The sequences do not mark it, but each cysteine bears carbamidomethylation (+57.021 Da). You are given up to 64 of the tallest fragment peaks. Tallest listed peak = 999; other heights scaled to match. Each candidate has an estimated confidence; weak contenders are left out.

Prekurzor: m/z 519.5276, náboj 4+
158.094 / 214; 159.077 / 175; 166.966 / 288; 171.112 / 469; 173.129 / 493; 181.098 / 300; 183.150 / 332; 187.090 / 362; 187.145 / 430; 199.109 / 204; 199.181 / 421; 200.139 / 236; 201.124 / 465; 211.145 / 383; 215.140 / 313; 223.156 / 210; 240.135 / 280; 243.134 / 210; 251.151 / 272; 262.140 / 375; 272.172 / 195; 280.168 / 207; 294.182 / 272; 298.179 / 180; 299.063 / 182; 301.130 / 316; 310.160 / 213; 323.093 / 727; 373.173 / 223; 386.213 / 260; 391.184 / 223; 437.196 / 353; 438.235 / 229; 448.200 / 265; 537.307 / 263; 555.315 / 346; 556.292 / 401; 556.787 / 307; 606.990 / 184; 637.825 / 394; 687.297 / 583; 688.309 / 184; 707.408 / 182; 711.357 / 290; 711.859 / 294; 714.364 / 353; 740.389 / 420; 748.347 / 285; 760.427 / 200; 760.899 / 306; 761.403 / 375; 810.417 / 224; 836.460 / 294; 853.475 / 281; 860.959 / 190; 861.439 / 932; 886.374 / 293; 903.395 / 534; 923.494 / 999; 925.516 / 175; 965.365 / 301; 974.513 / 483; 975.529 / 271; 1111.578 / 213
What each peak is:
- 262.140: y2
- 391.184: y3
- 748.347: y6
- 861.439: y7
- 974.513: y8
- 1111.578: y9
- 556.292: y9^2
- 637.825: y10^2
- 711.357: y11^2
- 760.899: y12^2
- 810.417: y13^2
- 860.959: y14^2
- 555.315: b5
- 373.173: y3-18
- 187.090: y3-18^2
- 240.135: b2-18
- 438.235: b4-18
- 537.307: b5-18
- 280.168: int(PTV-18)
- 298.179: int(PTV)
- 448.200: int(FYH)
- 711.859: y11^2 M+1
- 761.403: y12^2 M+1
Likeliest peptide: [+42.0106]-SKPTVVFYHIINDKEDK
Match confidence: probable
Next best: SK[+42.0106]PTVVFYHIINDKEDK, outside chance
Positional isomers that this scan does not fully resolve.
Modified residues: acetylation on the N-terminus | Elemental formula: C95H147N23O29 | Explained intensity: 35% | Bond coverage: 11 of 16 | Observed mass: 2074.081 Da

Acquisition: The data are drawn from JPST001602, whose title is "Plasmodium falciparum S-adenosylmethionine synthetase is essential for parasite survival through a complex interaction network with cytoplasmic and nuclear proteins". Conditions of this sample: organism: Plasmodium falciparum; strain: NF54; extract: streptavidin pull-down of biotinylated proteins; method: nanoLC-MS/MS Orbitrap Exploris 480 DDA positive mode. Peptides were produced with trypsin as the protease. Ion dissociation was performed by HCD.